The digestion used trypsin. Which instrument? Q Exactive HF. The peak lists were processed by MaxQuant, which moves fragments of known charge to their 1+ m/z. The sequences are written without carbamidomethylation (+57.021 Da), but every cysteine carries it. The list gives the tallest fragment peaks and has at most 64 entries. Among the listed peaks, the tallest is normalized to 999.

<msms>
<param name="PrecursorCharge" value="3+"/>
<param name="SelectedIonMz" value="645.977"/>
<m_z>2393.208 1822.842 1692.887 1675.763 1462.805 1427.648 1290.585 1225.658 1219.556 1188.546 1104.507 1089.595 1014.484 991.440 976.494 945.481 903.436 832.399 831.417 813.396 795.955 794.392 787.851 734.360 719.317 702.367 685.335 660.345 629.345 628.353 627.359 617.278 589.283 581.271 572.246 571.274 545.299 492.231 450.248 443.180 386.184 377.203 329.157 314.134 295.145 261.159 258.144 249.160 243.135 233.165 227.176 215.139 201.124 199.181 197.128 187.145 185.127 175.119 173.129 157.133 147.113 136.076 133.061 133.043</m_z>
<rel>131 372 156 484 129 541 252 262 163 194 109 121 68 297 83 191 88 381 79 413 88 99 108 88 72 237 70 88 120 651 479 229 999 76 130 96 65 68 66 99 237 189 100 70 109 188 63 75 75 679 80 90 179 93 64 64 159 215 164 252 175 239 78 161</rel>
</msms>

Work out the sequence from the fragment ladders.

Taking the precursor at m/z 645.977 with its charge of 3+, we get a neutral mass of 1934.909 Da.

y series read C-terminus first; origin at water plus a proton (19.018):
y1 147.113: +128.095 = K
y3 377.203: +230.090 = a gap that fits E + T, or M + V (order open)
y4 492.231: +115.028 = D
y5 589.283: +97.052 = P
y6 702.367: +113.084 = L/I
y7 831.417: +129.050 = perhaps E
y8 991.440: +160.023 = C(+57.02)
y10 1219.556: +228.116 = a gap that fits D + L/I, or E + V (order open)
y11 1290.585: +71.029 = A
y12 1427.648: +137.063 = H
y14 1675.763: +248.115 = a gap that fits F + T (order open)
y15 1822.842: +147.079 = F
The last y ion falls 113.07 short of MH+, which corresponds to L/I

With a proton (1.007) as the starting point, the b ladder from the N-terminus reads:
b2 261.159: +260.152 = a gap that fits F + L/I (order open)
b ion 832.399: +571.240 = a gap, left open
b ion 945.481: +113.082 = L/I

Between the cleavages of b 832.399 and y 1219.556, by the precursor mass: 115.03 = D

From these steps alone: LF{248.115}HADLC{129.050}LPD{230.090}K. Each L may be isoleucine.

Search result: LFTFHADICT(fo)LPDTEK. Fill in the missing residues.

The gap of 248.115 is TF, calculated 248.116.
The gap of 129.050 is T(fo), calculated 129.043.
The gap of 230.090 is TE, calculated 230.090.
Peptide mass: 1934.908 Da (calculated).

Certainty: 90%
Ion assignments: 133.043 imm(C(cam)), 147.113 y(1), 215.139 int(T(fo)L-CO), 233.165 a(2), 243.135 int(T(fo)L), 258.144 y(2)-H2O, 261.159 b(2), 295.145 y(5)++, 314.134 int(PDT), 377.203 y(3), 386.184 int(TFH), 443.180 int(PDTE), 492.231 y(4), 571.274 y(5)-H2O, 589.283 y(5), 685.335 y(6)-NH3, 702.367 y(6), 787.851 y(13)++, 813.396 y(7)-H2O, 831.417 y(7), 832.399 b(7), 945.481 b(8), 991.440 y(8), 1219.556 y(10), 1290.585 y(11), 1427.648 y(12), 1675.763 y(14), 1822.842 y(15)